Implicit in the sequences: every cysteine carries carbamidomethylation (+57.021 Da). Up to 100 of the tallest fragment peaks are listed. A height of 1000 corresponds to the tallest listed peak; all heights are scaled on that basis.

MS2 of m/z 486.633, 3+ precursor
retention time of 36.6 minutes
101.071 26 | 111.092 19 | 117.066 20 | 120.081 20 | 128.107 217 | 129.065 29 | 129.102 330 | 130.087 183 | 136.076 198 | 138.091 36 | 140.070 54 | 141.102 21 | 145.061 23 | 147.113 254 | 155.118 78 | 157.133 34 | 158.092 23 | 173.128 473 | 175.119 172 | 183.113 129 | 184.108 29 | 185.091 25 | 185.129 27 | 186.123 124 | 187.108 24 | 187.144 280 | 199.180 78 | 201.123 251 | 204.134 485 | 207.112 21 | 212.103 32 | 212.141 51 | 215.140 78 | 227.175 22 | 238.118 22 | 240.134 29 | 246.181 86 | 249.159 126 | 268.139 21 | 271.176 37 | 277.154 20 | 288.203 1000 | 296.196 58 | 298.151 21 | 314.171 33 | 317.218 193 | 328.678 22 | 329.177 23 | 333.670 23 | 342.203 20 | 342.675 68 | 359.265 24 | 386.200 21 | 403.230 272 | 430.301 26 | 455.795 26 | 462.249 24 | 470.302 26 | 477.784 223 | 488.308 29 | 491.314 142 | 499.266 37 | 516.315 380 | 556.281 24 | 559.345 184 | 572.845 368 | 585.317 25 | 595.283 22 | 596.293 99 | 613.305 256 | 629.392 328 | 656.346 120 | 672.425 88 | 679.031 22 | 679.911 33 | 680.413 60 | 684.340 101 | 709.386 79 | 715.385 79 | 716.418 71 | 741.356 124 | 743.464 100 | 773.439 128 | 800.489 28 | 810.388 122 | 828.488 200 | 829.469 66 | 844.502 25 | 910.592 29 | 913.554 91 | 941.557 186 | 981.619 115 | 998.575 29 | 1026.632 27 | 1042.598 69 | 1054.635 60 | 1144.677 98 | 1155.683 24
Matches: {"VTIYAARPGVIIGK": "99%"}
Formula: C68H116N18O17
Share of listed intensity explained: 37%
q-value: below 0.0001
From protein: Small ribosomal subunit protein uS3 (rpsC, B8H4E0)
Taxon: Caulobacter vibrioides
Order not fixed by the main ion series: A6-V10
Interpreted peaks: 147.113 y1; 204.134 y2; 317.218 y3; 430.301 y4; 455.795 y9^2+; 981.619 y10; 491.314 y10^2+; 1144.677 y11; 572.845 y11^2+; 629.392 y12^2+; 679.911 y13^2+; 201.123 b2; 129.102 y1-H2O; 130.087 y1-NH3; 186.123 y2-H2O; 187.108 y2-NH3; 183.113 b2-H2O; 296.196 b3-H2O; 173.128 a2; 462.249 internal YAAR; 136.076 Y immonium

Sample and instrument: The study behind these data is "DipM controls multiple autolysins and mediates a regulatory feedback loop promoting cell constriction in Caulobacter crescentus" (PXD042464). The sample was taken from Caulobacter vibrioides. Recorded for this sample: strain: NA1000 derivative; material: cells; extract: anti-FLAG co-immunoprecipitation after formaldehyde crosslinking. Digestion enzyme: trypsin. Instrument and fragmentation method: Q Exactive Plus, HCD.